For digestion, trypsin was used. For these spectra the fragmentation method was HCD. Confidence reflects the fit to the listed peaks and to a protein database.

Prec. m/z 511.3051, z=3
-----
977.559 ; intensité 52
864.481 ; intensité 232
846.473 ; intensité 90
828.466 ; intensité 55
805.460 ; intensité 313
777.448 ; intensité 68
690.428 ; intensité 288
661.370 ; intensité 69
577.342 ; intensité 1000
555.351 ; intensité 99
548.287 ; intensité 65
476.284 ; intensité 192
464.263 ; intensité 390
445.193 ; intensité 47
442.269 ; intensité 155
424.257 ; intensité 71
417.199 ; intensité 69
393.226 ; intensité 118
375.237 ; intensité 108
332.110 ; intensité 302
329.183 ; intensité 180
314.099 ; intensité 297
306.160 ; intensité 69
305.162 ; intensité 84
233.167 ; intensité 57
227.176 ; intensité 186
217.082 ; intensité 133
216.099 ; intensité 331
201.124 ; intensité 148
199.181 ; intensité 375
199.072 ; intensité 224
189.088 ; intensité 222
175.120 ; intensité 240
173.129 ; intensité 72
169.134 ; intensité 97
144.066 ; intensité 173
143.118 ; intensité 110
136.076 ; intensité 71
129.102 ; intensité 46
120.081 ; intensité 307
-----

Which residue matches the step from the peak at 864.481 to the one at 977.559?
The gap amounts to 113.078; the matching residue is leucine or isoleucine (L/I) at residue mass 113.084.

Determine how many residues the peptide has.
It has 14 residues.

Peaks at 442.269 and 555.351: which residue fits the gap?
The distance between the peaks is 113.082, which fits the residue mass of leucine or isoleucine (L/I), 113.084.

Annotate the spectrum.
y1 (175.120) | a2 (199.181) | b2 (227.176) | int. ISQ (329.183) | y3 (375.237) | b4-H2O (424.257) | b4 (442.269) | y4 (476.284) | b5 (555.351) | y7 (777.448) | y8-H2O (846.473) | y8 (864.481) | y9 (977.559)

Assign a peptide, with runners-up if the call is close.
LISQIISSLTTSLR
Est. probability: 99%
Apparently also in the isolation window: DTDILAAFR, 2+, precursor 511.27. Ions: b2 (217.082) | b3 (332.110) | y3 (393.226) | b4 (445.193) | y4 (464.263) | y6 (690.428) | y7 (805.460)